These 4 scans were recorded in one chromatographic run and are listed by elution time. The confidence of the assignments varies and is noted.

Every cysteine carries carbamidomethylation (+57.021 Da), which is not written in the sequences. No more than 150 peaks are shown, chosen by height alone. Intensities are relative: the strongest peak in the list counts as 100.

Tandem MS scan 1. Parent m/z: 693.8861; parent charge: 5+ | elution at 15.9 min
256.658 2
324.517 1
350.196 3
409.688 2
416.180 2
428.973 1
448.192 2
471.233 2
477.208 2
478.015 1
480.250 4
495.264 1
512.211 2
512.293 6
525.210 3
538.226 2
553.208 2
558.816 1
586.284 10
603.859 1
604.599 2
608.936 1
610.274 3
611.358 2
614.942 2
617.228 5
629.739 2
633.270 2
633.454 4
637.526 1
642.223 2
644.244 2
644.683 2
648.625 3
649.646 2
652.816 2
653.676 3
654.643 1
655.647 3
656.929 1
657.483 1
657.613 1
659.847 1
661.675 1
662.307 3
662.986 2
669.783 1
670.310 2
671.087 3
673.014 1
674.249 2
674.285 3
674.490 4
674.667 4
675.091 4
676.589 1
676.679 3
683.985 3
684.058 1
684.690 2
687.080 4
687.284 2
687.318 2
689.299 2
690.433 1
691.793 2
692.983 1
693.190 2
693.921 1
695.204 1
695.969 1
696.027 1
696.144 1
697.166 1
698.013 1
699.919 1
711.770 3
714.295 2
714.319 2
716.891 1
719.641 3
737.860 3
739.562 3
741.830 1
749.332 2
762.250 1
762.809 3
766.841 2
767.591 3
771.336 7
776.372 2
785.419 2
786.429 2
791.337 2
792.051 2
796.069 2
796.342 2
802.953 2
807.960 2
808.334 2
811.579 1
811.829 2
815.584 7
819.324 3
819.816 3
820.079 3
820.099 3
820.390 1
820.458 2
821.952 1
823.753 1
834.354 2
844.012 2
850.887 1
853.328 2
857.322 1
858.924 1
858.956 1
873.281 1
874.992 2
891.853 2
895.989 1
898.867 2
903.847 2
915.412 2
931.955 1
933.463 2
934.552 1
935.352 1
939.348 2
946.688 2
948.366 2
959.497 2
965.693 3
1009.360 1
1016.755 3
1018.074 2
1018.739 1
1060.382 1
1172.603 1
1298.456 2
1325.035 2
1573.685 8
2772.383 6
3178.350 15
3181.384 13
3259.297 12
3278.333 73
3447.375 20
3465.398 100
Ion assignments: y9^2+ (480.250); y4-NH3 (495.264); y4 (512.293); y11^2+ (586.284); y16^3+ (610.274); y5 (611.358); y17^3+ (648.625); y12^2+ (669.783); precursor-H3PO4^5+ (674.285); precursor-H3PO4^5+ isotope (674.490); y14-H3PO4^2+ (737.860); y7 (785.419); y7 isotope (786.429); b15-H3PO4^2+ (834.354); y15^2+ (850.887); y9 (959.497); precursor (3465.398)
Leading candidate: ST(ph)PEDHRNSSTETDQQPHS(ph)PDSSSSVHSIR [0.40]; S(ph)TPEDHRNSSTETDQQPHS(ph)PDSSSSVHSIR [0.25]; STPEDHRNS(ph)STETDQQPHS(ph)PDSSSSVHSIR [0.10]; STPEDHRNSS(ph)TETDQQPHS(ph)PDSSSSVHSIR [0.05]

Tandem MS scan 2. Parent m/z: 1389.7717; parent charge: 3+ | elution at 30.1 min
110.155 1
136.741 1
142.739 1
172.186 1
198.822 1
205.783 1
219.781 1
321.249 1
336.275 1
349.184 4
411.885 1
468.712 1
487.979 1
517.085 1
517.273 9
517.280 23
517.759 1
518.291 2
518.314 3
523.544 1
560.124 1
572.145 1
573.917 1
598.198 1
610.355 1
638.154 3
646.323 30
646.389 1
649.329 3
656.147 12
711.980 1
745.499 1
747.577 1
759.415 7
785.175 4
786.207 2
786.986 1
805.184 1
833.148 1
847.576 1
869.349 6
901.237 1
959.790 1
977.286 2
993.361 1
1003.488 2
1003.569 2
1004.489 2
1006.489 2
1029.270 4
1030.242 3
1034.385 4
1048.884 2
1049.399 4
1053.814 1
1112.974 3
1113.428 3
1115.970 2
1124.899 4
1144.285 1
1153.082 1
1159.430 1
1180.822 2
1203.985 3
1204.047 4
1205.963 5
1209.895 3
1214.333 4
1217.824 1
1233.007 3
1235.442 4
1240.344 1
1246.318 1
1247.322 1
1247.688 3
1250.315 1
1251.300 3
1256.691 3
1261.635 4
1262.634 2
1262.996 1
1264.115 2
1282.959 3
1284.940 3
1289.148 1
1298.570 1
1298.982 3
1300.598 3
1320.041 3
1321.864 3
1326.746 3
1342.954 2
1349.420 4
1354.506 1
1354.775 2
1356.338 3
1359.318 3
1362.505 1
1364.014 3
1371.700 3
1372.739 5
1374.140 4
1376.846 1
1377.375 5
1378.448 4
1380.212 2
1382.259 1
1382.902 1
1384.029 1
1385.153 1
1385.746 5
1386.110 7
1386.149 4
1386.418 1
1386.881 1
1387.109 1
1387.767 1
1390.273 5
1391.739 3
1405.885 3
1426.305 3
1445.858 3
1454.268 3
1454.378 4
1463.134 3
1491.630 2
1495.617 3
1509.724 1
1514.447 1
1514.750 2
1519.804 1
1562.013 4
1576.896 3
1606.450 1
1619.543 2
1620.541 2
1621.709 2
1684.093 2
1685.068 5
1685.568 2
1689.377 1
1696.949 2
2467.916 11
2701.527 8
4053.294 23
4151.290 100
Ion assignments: b5 (656.147); b6 (785.175); b8 (1029.270); b9 (1144.285); y23-H2O^2+ (1362.505); b11 (1426.305)
Leading candidate: EDS(ph)DEEEDDDS(ph)EEDEEDDEDEDEDEDEIEPAAM(ox)K [0.60]

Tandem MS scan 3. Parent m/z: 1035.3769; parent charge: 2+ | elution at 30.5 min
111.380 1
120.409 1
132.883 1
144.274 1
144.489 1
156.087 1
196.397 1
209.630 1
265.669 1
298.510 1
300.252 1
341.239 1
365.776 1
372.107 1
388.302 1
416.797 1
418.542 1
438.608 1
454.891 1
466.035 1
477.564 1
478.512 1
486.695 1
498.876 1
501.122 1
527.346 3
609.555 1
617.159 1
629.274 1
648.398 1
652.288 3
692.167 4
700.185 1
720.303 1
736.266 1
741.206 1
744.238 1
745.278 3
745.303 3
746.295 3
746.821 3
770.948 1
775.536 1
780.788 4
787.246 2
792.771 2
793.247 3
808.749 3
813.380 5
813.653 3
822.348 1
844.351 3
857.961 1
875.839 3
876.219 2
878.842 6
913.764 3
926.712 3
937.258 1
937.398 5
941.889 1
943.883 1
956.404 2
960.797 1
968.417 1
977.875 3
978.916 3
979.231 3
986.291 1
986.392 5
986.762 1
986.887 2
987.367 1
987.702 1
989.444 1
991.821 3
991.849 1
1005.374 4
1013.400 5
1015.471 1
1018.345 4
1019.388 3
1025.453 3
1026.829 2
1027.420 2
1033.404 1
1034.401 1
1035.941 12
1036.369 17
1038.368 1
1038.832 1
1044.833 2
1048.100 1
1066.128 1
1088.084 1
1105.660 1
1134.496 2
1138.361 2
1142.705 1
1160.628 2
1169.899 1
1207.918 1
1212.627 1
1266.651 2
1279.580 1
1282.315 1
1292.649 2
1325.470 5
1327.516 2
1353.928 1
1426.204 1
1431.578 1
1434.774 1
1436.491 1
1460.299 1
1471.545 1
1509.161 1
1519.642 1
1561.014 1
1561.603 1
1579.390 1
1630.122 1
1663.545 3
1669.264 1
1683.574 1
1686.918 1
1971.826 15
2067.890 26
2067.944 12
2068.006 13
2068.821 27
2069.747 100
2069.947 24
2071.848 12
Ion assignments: y5 (652.288); b6 (745.278); y15^2+ (977.875); precursor-H3PO4^2+ (986.392); precursor-H3PO4^2+ isotope (986.887); b9 (1138.361); y10 (1325.470); precursor (2069.747)
Leading candidate: DTFEHDPS(ph)ES(ph)IDEFNK [0.90]
Molecular formula: C82H118N20O39P2
Explained intensity: 28%

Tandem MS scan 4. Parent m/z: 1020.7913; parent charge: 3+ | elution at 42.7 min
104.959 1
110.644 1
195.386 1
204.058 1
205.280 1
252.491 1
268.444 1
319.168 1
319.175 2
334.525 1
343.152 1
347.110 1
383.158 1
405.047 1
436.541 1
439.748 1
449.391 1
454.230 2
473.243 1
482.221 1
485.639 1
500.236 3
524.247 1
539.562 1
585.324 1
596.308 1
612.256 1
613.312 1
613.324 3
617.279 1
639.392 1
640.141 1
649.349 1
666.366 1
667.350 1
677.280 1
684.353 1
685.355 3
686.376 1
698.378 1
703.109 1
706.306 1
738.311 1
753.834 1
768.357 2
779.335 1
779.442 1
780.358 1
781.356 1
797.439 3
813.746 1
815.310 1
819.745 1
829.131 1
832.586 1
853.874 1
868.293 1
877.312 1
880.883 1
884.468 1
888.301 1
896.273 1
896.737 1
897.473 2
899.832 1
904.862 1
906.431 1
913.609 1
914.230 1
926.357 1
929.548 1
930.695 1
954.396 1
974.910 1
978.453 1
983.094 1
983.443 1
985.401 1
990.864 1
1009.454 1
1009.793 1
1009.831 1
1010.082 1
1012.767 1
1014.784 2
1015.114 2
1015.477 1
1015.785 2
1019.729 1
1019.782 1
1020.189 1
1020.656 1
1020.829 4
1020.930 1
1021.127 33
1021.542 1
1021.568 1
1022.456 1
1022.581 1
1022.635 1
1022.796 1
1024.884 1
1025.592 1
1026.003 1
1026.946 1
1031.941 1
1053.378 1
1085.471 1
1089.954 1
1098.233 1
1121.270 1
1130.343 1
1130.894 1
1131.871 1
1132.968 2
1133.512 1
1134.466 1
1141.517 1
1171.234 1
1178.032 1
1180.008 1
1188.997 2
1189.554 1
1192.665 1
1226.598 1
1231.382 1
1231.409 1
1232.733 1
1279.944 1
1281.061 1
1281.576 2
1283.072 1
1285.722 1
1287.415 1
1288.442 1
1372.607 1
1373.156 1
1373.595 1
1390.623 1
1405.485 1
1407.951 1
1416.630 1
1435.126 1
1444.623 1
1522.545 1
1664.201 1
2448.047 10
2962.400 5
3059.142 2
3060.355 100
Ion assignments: y3 (319.175); b4-H2O (383.158); b5-H2O (482.221); b5 (500.236); a6 (585.324); b6 (613.324); b7 (684.353); y7 (779.335); b8-H2O (779.442); b8 (797.439); precursor-H2O^3+ (1014.784); precursor-H2O^3+ isotope (1015.114); b22^2+ (1141.517); y22-H2O^2+ (1180.008); y22^2+ (1188.997); y24^2+ (1281.061); y27^2+ (1416.630); b28-NH3^2+ (1435.126); y23 (2448.047); precursor (3060.355)
Leading candidate: EVGDVIALS(ph)DITSSGAADRSQEPS(ph)PVGSR [0.20]; EVGDVIALSDITSSGAADRS(ph)QEPS(ph)PVGSR [0.10]; EVGDVIALSDITSS(ph)GAADRSQEPS(ph)PVGSR [0.10]; EVGDVIALSDITS(ph)SGAADRSQEPS(ph)PVGSR [0.10]

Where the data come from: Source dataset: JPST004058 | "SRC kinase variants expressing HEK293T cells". Organism(s): Homo sapiens. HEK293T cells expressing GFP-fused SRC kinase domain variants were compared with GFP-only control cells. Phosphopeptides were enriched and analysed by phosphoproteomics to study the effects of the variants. Lysate digested with EasyPep Mini kit; phosphopeptides enriched with High-Select TiO2 kit; LC-MS/MS. Sample details: strain: HEK293T; material: cell lysate; extract: TiO2 phosphopeptide enrichment; genotype: GFP only (control). Cleavage enzyme: trypsin.